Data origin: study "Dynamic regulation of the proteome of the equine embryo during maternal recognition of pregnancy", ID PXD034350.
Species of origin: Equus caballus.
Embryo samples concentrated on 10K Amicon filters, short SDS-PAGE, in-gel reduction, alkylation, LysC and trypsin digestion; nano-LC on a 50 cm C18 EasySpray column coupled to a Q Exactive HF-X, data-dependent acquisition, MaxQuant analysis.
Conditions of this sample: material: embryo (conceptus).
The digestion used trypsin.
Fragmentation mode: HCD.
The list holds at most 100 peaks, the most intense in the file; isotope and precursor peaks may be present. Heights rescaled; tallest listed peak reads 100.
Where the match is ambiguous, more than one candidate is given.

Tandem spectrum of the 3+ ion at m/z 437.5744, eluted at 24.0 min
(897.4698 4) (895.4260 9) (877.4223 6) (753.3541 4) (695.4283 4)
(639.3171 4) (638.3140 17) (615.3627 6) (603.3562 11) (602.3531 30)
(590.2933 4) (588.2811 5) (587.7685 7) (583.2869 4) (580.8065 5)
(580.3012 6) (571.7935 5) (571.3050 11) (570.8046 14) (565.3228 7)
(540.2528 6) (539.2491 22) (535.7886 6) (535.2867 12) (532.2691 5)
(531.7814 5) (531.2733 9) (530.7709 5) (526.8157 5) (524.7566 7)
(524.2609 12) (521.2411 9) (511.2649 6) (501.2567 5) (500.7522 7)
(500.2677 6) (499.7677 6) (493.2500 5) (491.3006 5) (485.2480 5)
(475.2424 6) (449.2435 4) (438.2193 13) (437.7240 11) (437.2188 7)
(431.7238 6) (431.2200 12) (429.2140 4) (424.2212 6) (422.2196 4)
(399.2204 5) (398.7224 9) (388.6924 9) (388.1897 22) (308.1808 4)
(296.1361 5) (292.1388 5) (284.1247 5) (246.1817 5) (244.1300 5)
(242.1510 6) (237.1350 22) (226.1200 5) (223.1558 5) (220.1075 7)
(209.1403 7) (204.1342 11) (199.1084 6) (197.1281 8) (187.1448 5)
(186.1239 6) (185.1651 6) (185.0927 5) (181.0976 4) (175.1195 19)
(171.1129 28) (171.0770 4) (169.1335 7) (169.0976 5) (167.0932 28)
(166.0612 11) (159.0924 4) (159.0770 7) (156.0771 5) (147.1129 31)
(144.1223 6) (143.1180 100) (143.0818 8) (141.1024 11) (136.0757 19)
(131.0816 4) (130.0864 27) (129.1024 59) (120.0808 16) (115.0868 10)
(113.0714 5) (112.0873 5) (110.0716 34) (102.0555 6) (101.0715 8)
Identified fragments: 110.07 (Imm-H), 129.10 (y1-H2O+), 130.09 (y1-NH3+), 143.12 (a2+), 144.12 (a2+ M+1), 147.11 (y1+), 171.11 (b2+), 226.12 (int(AAT-H2O)), 242.15 (b3+), 244.13 (int(AAT)), 246.18 (y2+), 398.72 (y7++), 399.22 (y7++ M+1), 449.24 (y8++), 499.77 (y9++), 500.27 (y9++ M+1), 524.26 (b11-H2O++), 535.29 (y10++), 535.79 (y10++ M+1), 570.80 (y11++), 571.31 (y11++ M+1), 602.35 (y6+), 603.36 (y6+ M+1)
Likeliest peptide: GLAATTH[Carbamidomethyl]PTASVK (90%)
Modified residues: carbamidomethylation on H7
Mass error: +1.8 ppm
Matched intensity: 42%
Backbone bonds with an ion: 8 of 12
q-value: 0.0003
Taxon: Equus caballus
Observed mass: 1309.701 Da